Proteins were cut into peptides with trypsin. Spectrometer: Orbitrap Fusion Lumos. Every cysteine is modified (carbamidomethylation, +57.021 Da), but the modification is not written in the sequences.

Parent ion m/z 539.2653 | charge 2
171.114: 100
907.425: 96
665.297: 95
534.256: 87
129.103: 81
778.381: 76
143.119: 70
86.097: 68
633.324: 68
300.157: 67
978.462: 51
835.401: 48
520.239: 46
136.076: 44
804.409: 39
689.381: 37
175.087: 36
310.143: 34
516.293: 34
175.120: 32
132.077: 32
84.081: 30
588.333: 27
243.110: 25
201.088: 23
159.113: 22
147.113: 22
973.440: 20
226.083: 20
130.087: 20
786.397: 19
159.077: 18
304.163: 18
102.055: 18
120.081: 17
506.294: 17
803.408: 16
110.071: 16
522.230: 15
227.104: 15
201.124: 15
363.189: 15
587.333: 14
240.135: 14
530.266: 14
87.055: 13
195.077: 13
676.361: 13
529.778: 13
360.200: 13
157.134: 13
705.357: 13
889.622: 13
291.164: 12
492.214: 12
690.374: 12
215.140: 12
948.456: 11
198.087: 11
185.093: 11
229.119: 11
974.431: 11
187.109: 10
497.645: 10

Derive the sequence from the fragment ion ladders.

Neutral precursor mass: 1076.516 Da, from m/z 539.2653 at charge 2+.

The y-ion series, read from the C-terminus, with a start of 19.018 (water plus a proton):
y1 147.113: +128.095 = K
y3 363.189: +216.076 = a gap, perhaps D + T, or E + S
y5 534.256: +171.067 = a gap, perhaps G + N
y6 665.297: +131.041 = M
y7 778.381: +113.084 = L/I
y8 907.425: +129.044 = E
y9 978.462: +71.037 = A
Difference between MH+ and the last y ion: 99.06 = V

In the b series, reading runs from the N-terminus and begins at a proton (1.007):
b2 171.114: +170.107 = a gap, perhaps A + V, or G + L/I
b3 300.157: +129.043 = E

From these steps alone: VAELM<171.067><216.076>K. L is written for L/I.

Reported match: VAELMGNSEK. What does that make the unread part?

171.067 = GN (calculated 171.064)
216.076 = SE (calculated 216.075)
Total: 1076.517 Da calculated, 1076.516 Da from the precursor.

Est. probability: 99%
Assignments:
  147.113 y1+
  363.189 y3+
  534.256 y5+
  665.297 y6+
  778.381 y7+
  907.425 y8+
  978.462 y9+
  171.114 b2+
  300.157 b3+
  129.103 y1-H2O+
  130.087 y1-NH3+
  143.119 a2+
  530.266 precursor-H2O++
  201.088 AE internal
  84.081 K-NH3 immonium
  86.097 L/I immonium
  87.055 N immonium
  102.055 E immonium